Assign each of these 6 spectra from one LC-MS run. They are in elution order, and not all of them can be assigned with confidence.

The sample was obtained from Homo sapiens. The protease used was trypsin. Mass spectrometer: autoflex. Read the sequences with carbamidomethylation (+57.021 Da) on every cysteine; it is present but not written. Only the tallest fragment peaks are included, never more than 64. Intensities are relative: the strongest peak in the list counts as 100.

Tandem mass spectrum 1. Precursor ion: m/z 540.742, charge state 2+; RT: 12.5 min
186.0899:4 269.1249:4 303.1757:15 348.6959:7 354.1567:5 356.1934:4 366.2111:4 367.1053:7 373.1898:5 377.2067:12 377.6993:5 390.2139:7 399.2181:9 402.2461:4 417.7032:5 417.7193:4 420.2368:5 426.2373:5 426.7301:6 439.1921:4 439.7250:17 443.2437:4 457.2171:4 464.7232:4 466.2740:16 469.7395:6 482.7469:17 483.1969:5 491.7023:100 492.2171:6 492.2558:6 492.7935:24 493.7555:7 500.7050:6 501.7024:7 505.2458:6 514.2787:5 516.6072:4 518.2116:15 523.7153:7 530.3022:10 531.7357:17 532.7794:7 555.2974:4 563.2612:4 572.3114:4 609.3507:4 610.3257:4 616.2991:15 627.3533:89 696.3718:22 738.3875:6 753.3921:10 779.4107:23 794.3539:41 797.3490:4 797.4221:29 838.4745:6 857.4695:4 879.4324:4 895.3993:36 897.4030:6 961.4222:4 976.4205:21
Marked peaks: 303.1757 (y2 +QR), 402.2461 (y3 +V), 530.3022 (y4 +Q), 627.3533 (y5 +P), 794.3539 (y6 +S(ph)), 895.3993 (y7 +T), 186.0899 (b2 +NA), 610.3257 (y5-NH3), 696.3718 (y6-H3PO4), 348.6959 (y6-H3PO4++), 797.4221 (y7-H3PO4), 399.2181 (y7-H3PO4++), 439.1921 (y7-H2O++), 269.1249 (b3-H2O), 531.7357 (precursor-H2O++), 356.1934 (int. QVQ)
Putative peptide: NATS(ph)PQVQR
Probability: 99%
Intensity explained: 39%; Organism: Homo sapiens

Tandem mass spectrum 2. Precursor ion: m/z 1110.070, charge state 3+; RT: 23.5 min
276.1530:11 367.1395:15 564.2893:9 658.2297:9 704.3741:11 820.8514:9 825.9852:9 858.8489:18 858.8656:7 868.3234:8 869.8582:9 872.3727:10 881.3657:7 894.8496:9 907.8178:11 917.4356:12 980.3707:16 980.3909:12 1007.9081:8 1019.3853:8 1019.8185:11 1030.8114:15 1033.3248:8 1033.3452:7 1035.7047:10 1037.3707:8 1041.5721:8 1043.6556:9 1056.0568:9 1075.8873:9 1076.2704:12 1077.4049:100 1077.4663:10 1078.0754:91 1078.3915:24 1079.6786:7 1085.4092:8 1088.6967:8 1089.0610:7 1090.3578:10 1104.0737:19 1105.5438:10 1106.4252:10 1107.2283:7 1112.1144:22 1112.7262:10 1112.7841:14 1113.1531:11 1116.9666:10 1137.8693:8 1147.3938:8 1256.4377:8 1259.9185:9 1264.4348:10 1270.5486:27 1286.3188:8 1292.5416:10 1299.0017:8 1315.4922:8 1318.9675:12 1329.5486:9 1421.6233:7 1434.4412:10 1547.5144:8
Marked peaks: nothing assigned
Putative peptide: none found

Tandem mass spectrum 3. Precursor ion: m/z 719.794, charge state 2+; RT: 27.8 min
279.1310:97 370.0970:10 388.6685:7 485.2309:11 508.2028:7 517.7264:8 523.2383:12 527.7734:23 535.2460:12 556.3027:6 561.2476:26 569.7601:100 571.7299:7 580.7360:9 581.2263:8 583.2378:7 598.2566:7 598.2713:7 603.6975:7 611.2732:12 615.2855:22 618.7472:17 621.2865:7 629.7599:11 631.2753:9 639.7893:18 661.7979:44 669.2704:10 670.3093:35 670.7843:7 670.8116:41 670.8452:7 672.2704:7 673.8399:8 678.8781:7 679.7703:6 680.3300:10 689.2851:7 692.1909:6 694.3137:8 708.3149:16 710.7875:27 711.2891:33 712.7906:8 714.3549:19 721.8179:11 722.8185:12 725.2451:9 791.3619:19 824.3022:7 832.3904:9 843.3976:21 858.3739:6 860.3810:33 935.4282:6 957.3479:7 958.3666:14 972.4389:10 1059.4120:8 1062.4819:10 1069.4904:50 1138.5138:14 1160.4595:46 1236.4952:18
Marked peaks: 279.1310 (y2 +PY), 615.2855 (y5 +HAQ), 714.3549 (y6 +V), 843.3976 (y7 +E), 972.4389 (y8 +E), 1069.4904 (y9 +P), 535.2460 (y9++), 1236.4952 (y10 +S(ph)), 618.7472 (y10++), 669.2704 (y11++ +T), 370.0970 (b3 +TTS(ph)), 725.2451 (b6 +PEE), 824.3022 (b7 +V), 1160.4595 (b10 +HAQ), 580.7360 (b10++), 598.2566 (y5-NH3), 1138.5138 (y10-H3PO4), 569.7601 (y10-H3PO4++), 1062.4819 (b10-H3PO4), 571.7299 (b10-H2O++), 670.8116 (precursor-H3PO4++), 710.7875 (precursor-H2O++), 711.2891 (precursor-NH3++)
Putative peptide: TTS(ph)PEEVHAQPY
Probability: 99%
Intensity explained: 55%; Organism: Homo sapiens

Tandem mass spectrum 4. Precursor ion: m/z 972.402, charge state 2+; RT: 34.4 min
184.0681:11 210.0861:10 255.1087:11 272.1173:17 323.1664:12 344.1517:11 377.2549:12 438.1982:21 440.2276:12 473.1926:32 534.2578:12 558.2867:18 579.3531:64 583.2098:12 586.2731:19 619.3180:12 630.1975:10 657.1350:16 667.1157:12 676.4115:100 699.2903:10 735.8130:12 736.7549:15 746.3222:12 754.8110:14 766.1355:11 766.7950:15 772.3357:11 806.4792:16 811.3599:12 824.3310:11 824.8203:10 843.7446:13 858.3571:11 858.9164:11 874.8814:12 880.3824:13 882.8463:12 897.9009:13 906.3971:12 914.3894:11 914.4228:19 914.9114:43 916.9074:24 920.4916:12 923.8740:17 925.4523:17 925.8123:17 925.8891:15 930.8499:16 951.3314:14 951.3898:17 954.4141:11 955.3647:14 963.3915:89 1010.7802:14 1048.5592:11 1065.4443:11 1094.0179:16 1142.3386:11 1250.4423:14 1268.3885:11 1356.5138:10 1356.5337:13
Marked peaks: nothing assigned
Putative peptide: no reliable match

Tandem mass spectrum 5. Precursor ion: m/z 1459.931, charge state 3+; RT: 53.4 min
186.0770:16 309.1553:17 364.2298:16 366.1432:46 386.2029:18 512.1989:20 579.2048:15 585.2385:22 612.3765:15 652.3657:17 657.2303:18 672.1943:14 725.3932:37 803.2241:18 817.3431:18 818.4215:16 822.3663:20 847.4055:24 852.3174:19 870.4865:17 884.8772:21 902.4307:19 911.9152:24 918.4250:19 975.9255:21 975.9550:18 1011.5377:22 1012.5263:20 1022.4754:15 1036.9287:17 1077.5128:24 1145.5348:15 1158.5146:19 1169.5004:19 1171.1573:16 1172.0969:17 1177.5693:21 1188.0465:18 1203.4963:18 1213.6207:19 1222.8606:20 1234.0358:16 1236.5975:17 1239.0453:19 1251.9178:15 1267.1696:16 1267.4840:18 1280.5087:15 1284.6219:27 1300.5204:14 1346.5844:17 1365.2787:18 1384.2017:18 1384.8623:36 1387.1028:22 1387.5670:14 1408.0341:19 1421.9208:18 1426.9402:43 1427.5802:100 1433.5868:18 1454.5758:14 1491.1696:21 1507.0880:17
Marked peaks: nothing assigned
Putative peptide: unassigned

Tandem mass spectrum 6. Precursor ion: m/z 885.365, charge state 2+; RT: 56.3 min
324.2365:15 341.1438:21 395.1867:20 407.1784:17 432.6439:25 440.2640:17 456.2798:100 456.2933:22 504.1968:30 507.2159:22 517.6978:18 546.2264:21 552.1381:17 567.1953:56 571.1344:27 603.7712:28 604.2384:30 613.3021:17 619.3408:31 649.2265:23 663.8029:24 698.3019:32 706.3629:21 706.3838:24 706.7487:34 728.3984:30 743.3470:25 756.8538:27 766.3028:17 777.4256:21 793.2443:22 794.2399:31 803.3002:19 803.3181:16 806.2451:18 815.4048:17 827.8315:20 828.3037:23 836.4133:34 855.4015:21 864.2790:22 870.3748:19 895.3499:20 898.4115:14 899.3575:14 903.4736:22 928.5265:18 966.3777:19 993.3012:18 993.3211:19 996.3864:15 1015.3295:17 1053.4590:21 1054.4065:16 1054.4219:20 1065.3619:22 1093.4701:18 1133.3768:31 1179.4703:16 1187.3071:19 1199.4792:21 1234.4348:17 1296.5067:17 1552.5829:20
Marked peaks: 456.2798 (y4), 619.3408 (y5 +Y), 706.3838 (y6 +S), 777.4256 (y7 +A), 793.2443 (b6), 864.2790 (b7 +A), 993.3211 (b8 +E), 766.3028 (b7-H3PO4), 895.3499 (b8-H3PO4), 966.3777 (b9-H3PO4), 1133.3768 (b10-H2O)
Putative peptide: YGS(ph)FEEAEASYPILN
Probability: 90%
Intensity explained: 22%; Organism: Homo sapiens